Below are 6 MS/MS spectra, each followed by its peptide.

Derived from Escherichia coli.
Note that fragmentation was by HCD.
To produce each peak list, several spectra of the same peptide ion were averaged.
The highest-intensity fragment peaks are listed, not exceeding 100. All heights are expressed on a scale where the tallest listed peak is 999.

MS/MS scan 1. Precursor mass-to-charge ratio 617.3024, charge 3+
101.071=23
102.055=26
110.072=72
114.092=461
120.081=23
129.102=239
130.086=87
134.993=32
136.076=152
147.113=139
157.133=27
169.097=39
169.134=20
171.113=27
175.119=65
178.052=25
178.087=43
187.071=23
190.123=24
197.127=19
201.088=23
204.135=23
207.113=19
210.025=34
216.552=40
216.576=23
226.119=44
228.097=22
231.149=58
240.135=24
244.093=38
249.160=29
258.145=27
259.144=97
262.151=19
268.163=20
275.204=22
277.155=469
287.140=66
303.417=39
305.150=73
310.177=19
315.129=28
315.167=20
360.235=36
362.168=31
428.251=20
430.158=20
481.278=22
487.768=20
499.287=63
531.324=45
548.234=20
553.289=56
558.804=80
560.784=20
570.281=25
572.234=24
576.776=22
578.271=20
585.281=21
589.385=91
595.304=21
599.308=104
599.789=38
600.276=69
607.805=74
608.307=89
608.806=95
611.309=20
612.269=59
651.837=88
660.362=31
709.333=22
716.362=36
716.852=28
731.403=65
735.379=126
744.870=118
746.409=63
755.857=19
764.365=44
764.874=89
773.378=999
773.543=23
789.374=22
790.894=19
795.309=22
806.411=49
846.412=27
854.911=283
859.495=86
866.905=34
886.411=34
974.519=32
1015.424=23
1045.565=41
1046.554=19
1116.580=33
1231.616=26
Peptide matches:
1) [Acetyl]-VYGGEADAADKAEAANKK 0.99
Organism: Escherichia coli
Explained peaks:
ion	m/z
y16++	773.378
a2+	277.155
a1+	114.092
y17++	854.911
y1-H2O+	129.102
imm Y	136.076
y1+	147.113
y15++	744.870
y12-NH3++ M+2	608.806
y16-NH3++	764.874
y12-NH3++ M+1	608.307
y13++	651.837
y1-NH3+	130.086
y8+	859.495
y11++	558.804
y12-NH3++	607.805
b2+	305.150
b2-H2O+	287.140
y7+	731.403
y5+	531.324
y16-H2O++	764.365
y10+	1045.565
internal GGE	244.093
y14++	716.362
y11+	1116.580
y9+	974.519
y6+	660.362
b3+	362.168
internal GGEA	315.129
y14++ M+1	716.852
y17-NH3++	846.412
imm E	102.055
y12+	1231.616
y17+++	570.281
internal GE	187.071
internal EA	201.088
y2+	275.204
b5+	548.234
parent-H2O+++	611.309
internal ADK	315.167
y9++	487.768
y10+ M+1	1046.554

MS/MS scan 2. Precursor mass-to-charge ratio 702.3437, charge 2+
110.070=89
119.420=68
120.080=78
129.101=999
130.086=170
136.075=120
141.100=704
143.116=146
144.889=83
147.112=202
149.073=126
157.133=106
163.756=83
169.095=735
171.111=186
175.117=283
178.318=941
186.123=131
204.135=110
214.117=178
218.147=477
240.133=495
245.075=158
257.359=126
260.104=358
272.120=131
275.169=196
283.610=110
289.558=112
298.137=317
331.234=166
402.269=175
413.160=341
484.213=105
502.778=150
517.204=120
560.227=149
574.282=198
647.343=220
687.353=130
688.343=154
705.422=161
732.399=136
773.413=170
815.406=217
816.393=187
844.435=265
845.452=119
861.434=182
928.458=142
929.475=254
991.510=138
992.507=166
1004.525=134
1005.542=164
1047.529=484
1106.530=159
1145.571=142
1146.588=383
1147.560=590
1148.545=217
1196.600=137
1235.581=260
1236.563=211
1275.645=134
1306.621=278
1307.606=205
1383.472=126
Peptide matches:
1) PAEDFANQEAIAK 0.99
Organism: Escherichia coli
Explained peaks:
ion	m/z
y1-H2O+	129.101
b2+	169.095
a2+	141.100
y2+	218.147
b4+	413.160
b3+	298.137
y12+	1306.621
y8+	844.435
y11+	1235.581
y12+ M+1	1307.606
y1+	147.112
y4+	402.269
y1-NH3+	130.086
y7+	773.413
y9+ M+1	992.507
y3+	331.234
y10+	1106.530
b5+	560.227
y9+	991.510
y8+ M+1	845.452
imm F	120.080

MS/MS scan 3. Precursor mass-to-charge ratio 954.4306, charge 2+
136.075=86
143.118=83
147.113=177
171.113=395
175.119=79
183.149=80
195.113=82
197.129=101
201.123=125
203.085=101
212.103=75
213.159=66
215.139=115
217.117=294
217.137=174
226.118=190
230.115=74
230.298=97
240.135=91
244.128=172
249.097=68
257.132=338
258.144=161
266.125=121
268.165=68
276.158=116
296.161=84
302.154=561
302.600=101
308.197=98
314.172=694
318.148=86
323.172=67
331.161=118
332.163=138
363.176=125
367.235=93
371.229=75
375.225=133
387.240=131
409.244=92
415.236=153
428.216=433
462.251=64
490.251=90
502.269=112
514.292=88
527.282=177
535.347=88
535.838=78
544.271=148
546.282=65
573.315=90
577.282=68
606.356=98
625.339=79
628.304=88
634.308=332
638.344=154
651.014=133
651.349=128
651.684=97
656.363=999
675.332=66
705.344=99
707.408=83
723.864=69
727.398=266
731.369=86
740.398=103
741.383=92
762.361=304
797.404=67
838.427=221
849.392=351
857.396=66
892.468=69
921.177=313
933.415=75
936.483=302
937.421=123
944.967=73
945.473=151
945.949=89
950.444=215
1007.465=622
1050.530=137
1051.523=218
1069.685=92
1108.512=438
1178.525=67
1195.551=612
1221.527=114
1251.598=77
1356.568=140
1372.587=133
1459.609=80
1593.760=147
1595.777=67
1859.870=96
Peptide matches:
1) VAMLSY[Trioxidation]STGTSGAGSDVEK 0.99
Organism: Escherichia coli
Explained peaks:
ion	m/z
y11+	1007.465
y13+	1195.551
b3+	302.154
y12+	1108.512
b2+	171.113
y9+	849.392
y6+	634.308
y8+	762.361
y10+	950.444
y1+	147.113
y2-H2O+	258.144
b4+	415.236
internal MLS	332.163
y3+	375.225
a4+	387.240
y2+	276.158
b5+	502.269
y7+	705.344
y4+	490.251
imm Y	136.075
a2+	143.118
y10-NH3+	933.415
y5+	577.282
y13-NH3+	1178.525

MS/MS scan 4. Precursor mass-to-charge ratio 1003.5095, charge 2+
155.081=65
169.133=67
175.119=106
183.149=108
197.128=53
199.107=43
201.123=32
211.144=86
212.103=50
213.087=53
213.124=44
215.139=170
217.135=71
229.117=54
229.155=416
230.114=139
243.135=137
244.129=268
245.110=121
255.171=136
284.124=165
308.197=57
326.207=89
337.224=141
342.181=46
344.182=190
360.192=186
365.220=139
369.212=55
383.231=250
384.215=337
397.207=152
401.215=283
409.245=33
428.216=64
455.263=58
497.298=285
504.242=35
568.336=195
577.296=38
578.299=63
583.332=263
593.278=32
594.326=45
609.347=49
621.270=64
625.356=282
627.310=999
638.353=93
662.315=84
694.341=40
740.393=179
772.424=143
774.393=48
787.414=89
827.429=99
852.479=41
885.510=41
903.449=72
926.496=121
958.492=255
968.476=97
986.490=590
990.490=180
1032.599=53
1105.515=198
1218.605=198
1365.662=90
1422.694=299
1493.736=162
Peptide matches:
1) ILE[Carboxy]LAGFLDSYIPEPER 0.99
Explained peaks:
ion	m/z
y5+	627.310
y12+	1422.694
y3+	401.215
y9+	1105.515
y10+	1218.605
y8+	990.490
y6+	740.393
y13+	1493.736
y1+	175.119
y11+	1365.662
y7+	903.449

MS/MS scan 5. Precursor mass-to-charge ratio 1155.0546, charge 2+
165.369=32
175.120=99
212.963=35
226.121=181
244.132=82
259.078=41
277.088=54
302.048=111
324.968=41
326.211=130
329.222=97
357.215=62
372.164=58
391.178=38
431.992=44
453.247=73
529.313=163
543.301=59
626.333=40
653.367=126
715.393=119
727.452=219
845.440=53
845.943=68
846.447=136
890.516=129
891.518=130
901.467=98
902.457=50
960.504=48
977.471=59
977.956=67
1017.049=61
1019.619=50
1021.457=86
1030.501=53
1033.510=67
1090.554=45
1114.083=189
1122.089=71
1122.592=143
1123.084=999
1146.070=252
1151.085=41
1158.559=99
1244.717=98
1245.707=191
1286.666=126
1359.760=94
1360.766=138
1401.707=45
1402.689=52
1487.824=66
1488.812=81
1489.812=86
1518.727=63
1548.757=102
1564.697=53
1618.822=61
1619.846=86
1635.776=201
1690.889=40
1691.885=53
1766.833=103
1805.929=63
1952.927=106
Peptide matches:
1) ATAIWMSFDKQEGEWPTGVR 0.99
Explained peaks:
ion	m/z
parent-H2O++	1146.070
y14+	1635.776
b3-H2O+	226.121
y5+	529.313
y11+	1286.666
y6+	715.393
y16+	1952.927
y15+	1766.833
y13+	1548.757
y10+	1158.559
y1+	175.120
y8+	901.467
a4+	329.222
b3+	244.132
y17++	1033.510
b4+	357.215
b5+	543.301
y9+	1030.501
y12+ M+1	1402.689
y8+ M+1	902.457
y12+	1401.707

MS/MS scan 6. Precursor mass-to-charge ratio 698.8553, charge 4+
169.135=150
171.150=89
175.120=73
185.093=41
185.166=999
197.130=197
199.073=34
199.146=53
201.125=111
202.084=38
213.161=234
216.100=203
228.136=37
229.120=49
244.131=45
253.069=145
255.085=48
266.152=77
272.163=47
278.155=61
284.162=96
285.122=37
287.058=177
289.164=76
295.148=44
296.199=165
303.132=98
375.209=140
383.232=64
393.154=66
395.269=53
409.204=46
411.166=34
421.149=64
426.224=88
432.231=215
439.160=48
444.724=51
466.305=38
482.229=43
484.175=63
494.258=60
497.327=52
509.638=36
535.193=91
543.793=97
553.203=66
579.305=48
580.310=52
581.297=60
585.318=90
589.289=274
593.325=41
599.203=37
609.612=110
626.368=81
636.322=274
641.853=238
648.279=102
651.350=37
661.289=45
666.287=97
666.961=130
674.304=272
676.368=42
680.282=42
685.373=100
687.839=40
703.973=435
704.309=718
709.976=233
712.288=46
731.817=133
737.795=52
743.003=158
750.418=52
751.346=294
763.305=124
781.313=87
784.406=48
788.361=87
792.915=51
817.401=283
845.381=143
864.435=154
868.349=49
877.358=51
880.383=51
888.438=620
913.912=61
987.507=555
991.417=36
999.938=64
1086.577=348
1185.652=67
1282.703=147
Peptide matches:
1) M[Oxidation]TLTASSSSRAVTNSPVVVALDYHNR 0.99
Organism: Escherichia coli
Explained peaks:
ion	m/z
y5+	704.309
y7+	888.438
y8+	987.507
y9+	1086.577
y6+	817.401
y4+	589.289
y11++	641.853
internal PVV	296.199
y11+	1282.703
y12++	685.373
internal TNS	303.132
y9++	543.793
internal SPV	284.162
y3+	426.224
internal SPV-H2O	266.152
y2+	289.164
y1+	175.120
y10+	1185.652
internal SPVV	383.232
y8++	494.258
internal PVVV	395.269
y14++	792.915
y7++	444.724
y14-NH3++	784.406
internal AVT	272.163
y6++	409.204
y4++	295.148
y12-H2O++	676.368
b2-CH4SO+	185.093
y10++	593.325
internal PVVVA	466.305
internal TNS-H2O	285.122